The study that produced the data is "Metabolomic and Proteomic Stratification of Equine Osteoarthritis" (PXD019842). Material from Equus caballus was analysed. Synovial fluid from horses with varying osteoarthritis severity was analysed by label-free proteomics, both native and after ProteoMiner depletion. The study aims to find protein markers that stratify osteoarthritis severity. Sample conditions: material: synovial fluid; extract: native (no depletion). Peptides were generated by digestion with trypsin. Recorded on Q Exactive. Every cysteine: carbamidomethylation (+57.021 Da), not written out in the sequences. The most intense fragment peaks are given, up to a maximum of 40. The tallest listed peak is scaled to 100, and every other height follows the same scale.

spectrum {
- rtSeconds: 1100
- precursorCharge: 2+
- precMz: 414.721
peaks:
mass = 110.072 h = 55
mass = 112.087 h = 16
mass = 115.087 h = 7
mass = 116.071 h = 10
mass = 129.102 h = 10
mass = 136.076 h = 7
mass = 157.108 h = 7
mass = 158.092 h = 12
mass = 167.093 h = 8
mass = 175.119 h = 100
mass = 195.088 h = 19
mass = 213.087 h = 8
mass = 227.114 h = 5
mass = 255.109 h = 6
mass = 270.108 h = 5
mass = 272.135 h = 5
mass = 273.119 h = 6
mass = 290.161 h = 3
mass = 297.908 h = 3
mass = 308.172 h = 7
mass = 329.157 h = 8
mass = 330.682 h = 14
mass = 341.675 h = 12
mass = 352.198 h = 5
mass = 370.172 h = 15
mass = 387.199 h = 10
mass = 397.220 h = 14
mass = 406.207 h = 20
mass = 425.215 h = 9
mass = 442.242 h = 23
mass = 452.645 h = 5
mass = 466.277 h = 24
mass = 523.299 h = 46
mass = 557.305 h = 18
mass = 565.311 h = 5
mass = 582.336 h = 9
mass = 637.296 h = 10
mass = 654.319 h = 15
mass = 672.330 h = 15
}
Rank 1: RDLPDGR
Posterior probability: 50%
Alternative assignments: other (prob. 50%)
Labelled peaks:
| m/z | ion |
|---|---|
| 175.119 | y1 +R |
| 557.305 | y5 |
| 672.330 | y6 +D |
| 272.135 | b2 +RD |
| 654.319 | b6 |
| 157.108 | y1-18 |
| 158.092 | y1-17 |
| 329.157 | y3-18 |
| 255.109 | b2-17 |
| 637.296 | b6-17 |
| 406.207 | precursor-17^2 |
| 270.108 | int. PDG |
| 112.087 | imm R-17 |